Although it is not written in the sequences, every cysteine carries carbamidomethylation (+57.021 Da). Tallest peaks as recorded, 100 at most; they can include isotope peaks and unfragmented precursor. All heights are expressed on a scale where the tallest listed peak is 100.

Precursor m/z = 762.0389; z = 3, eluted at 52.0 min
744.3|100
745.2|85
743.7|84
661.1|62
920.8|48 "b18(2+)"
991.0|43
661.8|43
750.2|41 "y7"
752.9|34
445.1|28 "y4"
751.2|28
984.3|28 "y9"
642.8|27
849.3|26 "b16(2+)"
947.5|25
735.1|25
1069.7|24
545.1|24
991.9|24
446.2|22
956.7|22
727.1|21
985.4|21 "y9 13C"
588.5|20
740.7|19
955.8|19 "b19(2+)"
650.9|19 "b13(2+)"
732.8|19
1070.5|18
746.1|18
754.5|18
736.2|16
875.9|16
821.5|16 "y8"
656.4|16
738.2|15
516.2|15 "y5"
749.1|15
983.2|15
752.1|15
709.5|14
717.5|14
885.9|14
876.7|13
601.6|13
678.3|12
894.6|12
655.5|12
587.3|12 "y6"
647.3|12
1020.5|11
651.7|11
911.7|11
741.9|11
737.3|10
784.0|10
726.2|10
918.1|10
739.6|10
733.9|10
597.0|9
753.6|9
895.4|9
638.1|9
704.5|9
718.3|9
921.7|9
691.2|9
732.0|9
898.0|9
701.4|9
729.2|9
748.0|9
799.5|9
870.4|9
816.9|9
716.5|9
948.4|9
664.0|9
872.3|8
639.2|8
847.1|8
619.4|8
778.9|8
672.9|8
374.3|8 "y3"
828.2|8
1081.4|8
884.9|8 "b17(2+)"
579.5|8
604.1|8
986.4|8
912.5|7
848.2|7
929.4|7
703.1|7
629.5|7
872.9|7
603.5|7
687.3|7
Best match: YMHGAATSPEVGVYAYAAAQVK - 98%
Mods: none | Formula: C103H154N26O31S | Mass error: -2.0 ppm | Order not fixed by the main ion series: Y1-V13, Q20-K22

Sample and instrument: enzyme=trypsin. MS/MS fragmentation: CID. Fragments were measured at unit resolution, so match them within 0.5 m/z.